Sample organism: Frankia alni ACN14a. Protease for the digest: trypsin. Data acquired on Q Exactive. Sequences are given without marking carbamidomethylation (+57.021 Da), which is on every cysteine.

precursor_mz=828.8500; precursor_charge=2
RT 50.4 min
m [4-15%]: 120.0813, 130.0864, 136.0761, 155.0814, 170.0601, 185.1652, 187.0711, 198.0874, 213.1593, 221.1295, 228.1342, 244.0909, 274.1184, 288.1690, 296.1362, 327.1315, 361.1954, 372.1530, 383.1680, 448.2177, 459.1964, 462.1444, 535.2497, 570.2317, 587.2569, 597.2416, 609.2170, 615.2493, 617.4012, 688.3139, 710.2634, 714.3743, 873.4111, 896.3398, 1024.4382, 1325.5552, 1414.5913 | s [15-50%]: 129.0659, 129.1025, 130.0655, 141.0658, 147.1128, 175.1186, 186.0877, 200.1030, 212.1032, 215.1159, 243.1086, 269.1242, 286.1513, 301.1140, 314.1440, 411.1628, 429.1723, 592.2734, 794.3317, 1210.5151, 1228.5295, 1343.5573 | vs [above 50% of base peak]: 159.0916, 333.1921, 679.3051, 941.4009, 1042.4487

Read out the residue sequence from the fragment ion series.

The precursor's neutral mass is 1655.685 Da, given m/z 828.8500 and charge 2+.

y ions, from the C-terminus, starting at water plus a proton (19.018):
y1 147.1128: +128.0950 = K
y2 333.1921: +186.0793 = W
y3 448.2177: +115.0256 = D
y4 535.2497: +87.0320 = S
y5 592.2734: +57.0237 = G
y6 679.3051: +87.0317 = S
y7 794.3317: +115.0266 = D
y8 941.4009: +147.0692 = F
y9 1042.4487: +101.0478 = T
y10 1228.5295: +186.0808 = W
y11 1343.5573: +115.0278 = D
y12 1414.5913: +71.0340 = A
Mass difference, last y ion to MH+: 242.10 = a gap that fits N + Q (order open)

The b series goes from the N-terminus, and its starting value is a proton (1.007):
b ion 129.0659: +128.0586 = a gap that fits Q, or A + G (order open)
b ion 186.0877: +57.0218 = G
b ion 243.1086: +57.0209 = G
b ion 314.1440: +71.0354 = A
b ion 429.1723: +115.0283 = D
b ion 615.2493: +186.0770 = W

These singly charged ions give only part of the sequence: (128.0586 Da)GGADWTFDSGSDWK.

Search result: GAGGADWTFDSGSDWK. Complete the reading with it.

128.0586 = GA (calculated 128.059)
Total: 1655.685 Da calculated, 1655.685 Da from the precursor.

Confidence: 0.99
Ion assignments: imm(F) = 120.0813, b2 = 129.0659, y1-H2O = 129.1025, y1-NH3 = 130.0864, y1 = 147.1128, imm(W) = 159.0916, b3 = 186.0877, internal AD = 187.0711, a4 = 215.1159, b4 = 243.1086, internal GAD = 244.0909, a5 = 286.1513, b5-H2O = 296.1362, internal GGAD = 301.1140, b5 = 314.1440, y2 = 333.1921, b6-H2O = 411.1628, b6 = 429.1723, y3 = 448.2177, y4 = 535.2497, a7 = 587.2569, y5 = 592.2734, b7-H2O = 597.2416, b7 = 615.2493, y6 = 679.3051, y7 = 794.3317, y8 = 941.4009, y9-H2O = 1024.4382, y9 = 1042.4487, y10-H2O = 1210.5151, y10 = 1228.5295, y11-H2O = 1325.5552, y11 = 1343.5573, y12 = 1414.5913